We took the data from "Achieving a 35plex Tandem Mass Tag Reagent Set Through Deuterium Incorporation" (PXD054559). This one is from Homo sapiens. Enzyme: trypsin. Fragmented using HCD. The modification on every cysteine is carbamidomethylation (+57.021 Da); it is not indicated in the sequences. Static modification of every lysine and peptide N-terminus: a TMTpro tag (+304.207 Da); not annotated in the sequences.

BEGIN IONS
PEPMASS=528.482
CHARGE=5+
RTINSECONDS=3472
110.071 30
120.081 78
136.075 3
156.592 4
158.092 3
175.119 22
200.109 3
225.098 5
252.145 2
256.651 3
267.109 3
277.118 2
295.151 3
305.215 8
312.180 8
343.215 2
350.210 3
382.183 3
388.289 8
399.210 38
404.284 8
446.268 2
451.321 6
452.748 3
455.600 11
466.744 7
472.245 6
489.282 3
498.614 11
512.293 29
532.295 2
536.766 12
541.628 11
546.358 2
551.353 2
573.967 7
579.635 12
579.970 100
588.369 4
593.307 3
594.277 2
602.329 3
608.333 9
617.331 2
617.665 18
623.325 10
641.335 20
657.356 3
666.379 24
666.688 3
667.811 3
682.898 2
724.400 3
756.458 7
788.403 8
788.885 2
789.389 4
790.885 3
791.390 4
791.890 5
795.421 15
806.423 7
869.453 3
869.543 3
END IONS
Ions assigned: 175.119: y1, 312.180: y2, 156.592: y2(2+), 399.210: y3, 200.109: y3(2+), 512.293: y4, 256.651: y4(2+), 641.335: y5, 788.403: y6, 404.284: b1, 551.353: b2, 666.379: b3, 795.421: b4, 466.744: b5(2+), 682.898: b6(2+), 455.600: b6(3+), 498.614: b7(3+), 541.628: b8(3+), 869.453: b9(2+), 579.970: b9(3+), 617.665: b10(3+), 666.688: b11(3+), 158.092: y1-NH3, 295.151: y2-NH3, 382.183: y3-NH3, 623.325: y5-H2O, 225.098: int SH, 267.109: int EH, 277.118: int FE, 806.423: int KEED, 110.071: imm(H), 120.081: imm(F), 305.215: tag ion
Suggested sequence: VFDEHKEEDLFELSHR
Chance of being right: 99%
Not ruled out: nothing close
Modifications: only the fixed ones | Calculated monoisotopic mass: 2637.3684 Da | Matched intensity: 79% | Protein: Protein diaphanous homolog 3 (DIAPH3, Q9NSV4) | Protein positions: 391-406 | Residues the ladder does not order: none